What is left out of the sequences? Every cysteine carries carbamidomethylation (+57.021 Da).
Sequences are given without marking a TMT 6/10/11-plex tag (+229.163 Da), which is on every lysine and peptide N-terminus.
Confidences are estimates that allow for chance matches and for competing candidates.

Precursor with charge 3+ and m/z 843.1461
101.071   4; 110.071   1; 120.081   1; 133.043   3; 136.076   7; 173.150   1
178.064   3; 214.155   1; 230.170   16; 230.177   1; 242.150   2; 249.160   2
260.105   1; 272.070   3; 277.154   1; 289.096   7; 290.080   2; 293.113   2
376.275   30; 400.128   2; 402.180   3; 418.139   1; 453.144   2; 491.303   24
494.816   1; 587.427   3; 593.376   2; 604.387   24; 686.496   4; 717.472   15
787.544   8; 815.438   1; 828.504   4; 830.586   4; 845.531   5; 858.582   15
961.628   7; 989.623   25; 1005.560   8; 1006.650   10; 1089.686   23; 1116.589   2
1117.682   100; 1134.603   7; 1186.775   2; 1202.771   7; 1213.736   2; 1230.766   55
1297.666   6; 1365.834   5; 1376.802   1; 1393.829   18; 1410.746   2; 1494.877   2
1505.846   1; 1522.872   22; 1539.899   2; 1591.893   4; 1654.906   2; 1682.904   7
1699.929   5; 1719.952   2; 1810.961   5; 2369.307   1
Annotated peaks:
376.275 → y1 +K
491.303 → y2 +D
604.387 → y3 +I
717.472 → y4 +L
845.531 → y5 +Q
1005.560 → y6 +C
1134.603 → y7 +E
1297.666 → y8 +Y
1410.746 → y9 +L
587.427 → b1 +K
686.496 → b2 +V
787.544 → b3 +T
858.582 → b4 +A
989.623 → b5 +M
1117.682 → b6 +Q
1230.766 → b7 +L
1393.829 → b8 +Y
1522.872 → b9 +E
1682.904 → b10 +C
1810.961 → b11 +Q
828.504 → y5-NH3
1116.589 → y7-H2O
1213.736 → b7-NH3
1376.802 → b8-NH3
1505.846 → b9-NH3
830.586 → a4
961.628 → a5
1089.686 → a6
1202.771 → a7
1365.834 → a8
1494.877 → a9
1654.906 → a10
214.155 → int(QL-CO)
242.150 → int(QL)
249.160 → int(LY-CO)
260.105 → int(MQ)
272.070 → int(EC-H2O)
277.154 → int(LY)
289.096 → int(CQ)
290.080 → int(EC)
293.113 → int(YE)
400.128 → int(ECQ-H2O)
402.180 → int(CQL)
418.139 → int(ECQ)
453.144 → int(YEC)
101.071 → immonium Q
133.043 → immonium C(cam)
136.076 → immonium Y
230.170 → whole tag
Sequence: KVTAMQLYECQLIDK (0.99)
Elemental formula: C104[13C]12H194N23[15N]3O31S2
Intensity explained: 93%
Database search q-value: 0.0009
Observed mass: 2526.416 Da
Order not shown by the fragments: none

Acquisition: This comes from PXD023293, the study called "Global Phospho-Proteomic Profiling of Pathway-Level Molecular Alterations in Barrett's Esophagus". The sample material stems from Homo sapiens. Proteins were cut into peptides with trypsin. Spectra were acquired on Q Exactive HF-X. These are deconvoluted peaks, so an ion of higher charge, the precursor included, can appear at its 1+ m/z.